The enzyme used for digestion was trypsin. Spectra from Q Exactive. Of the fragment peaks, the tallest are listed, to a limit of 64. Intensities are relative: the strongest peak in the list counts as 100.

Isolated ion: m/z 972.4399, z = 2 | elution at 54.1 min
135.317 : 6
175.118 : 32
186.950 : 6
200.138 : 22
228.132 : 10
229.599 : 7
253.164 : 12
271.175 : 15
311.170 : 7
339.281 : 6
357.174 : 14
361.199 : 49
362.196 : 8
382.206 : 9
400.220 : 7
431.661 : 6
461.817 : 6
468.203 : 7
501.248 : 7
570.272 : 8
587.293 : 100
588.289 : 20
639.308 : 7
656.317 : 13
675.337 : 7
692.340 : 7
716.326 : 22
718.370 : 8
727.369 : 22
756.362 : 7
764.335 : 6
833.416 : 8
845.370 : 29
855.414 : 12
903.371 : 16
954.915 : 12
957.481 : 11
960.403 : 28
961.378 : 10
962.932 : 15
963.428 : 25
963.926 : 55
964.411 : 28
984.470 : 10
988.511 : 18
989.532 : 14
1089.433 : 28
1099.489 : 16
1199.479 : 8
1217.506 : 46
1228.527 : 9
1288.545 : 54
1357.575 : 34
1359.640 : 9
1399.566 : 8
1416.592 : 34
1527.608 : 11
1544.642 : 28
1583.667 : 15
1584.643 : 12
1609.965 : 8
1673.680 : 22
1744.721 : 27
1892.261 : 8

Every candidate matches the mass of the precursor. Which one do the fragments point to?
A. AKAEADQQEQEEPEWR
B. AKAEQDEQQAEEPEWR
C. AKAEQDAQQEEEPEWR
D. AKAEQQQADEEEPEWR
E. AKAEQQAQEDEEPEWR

AKAEQQAQEDEEPEWR (E). b and y ions matched in the spectrum: 15 for A, 16 for B, 16 for C, 18 for D and 22 for E.

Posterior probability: 0.99
Peak labels: 175.12 -> y1, 361.20 -> y2, 587.29 -> y4, 716.33 -> y5, 845.37 -> y6, 960.40 -> y7, 1089.43 -> y8, 1217.51 -> y9, 1288.55 -> y10, 1416.59 -> y11, 1544.64 -> y12, 1673.68 -> y13, 1744.72 -> y14, 200.14 -> b2, 271.18 -> b3, 400.22 -> b4, 727.37 -> b7, 855.41 -> b8, 984.47 -> b9, 1099.49 -> b10, 1228.53 -> b11, 1357.58 -> b12, 1583.67 -> b14, 570.27 -> y4-NH3, 1199.48 -> y9-H2O, 1399.57 -> y11-NH3, 1527.61 -> y12-NH3, 764.34 -> y12-NH3(2+), 253.16 -> b3-H2O, 382.21 -> b4-H2O, 639.31 -> b6-NH3, 963.43 -> precursor-H2O(2+), 963.93 -> precursor-NH3(2+)